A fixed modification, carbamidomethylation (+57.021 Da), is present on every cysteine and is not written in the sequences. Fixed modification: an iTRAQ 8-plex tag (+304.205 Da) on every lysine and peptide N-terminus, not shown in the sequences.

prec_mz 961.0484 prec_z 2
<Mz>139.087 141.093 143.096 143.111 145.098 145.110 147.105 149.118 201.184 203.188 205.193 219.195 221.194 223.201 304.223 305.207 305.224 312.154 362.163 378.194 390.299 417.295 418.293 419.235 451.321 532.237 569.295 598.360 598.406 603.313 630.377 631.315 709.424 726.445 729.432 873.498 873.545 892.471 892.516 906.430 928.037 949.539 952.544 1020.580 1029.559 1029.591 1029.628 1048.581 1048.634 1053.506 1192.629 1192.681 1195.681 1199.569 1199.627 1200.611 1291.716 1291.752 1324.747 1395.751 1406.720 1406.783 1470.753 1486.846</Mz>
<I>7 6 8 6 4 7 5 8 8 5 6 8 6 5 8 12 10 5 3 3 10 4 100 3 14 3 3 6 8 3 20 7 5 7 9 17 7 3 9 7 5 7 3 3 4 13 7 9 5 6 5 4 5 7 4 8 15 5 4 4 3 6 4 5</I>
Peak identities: 451.321 y1, 726.445 y3, 873.498 y4, 1029.591 y6, 1192.681 y7, 1291.752 y8, 1406.783 y9, 418.293 b1, 630.377 b3, 729.432 b4, 892.516 b5, 949.539 b6, 1048.581 b7, 1195.681 b8, 709.424 y3-17, 390.299 a1, 952.544 prec-17^2, 312.154 PDV internal, 631.315 PDVYGV internal
Candidate: LPDVYGVFQFK
Probability: 99%
Close rivals: none close
Calculated monoisotopic mass: 1920.0970 Da
Share of listed intensity explained: 49%
Protein match: Dolichyl-diphosphooligosaccharide--protein glycosyltransferase 48 kDa subunit (DDOST, A0ABI7ZZP4)
Measured neutral mass: 1920.082 Da

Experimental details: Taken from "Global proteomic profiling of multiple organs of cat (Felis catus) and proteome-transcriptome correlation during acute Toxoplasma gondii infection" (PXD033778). The sample was sourced from Felis catus. Conditions of this sample: time: 7 days post-infection. Digestion enzyme: trypsin. Analysis was carried out on TripleTOF 5600.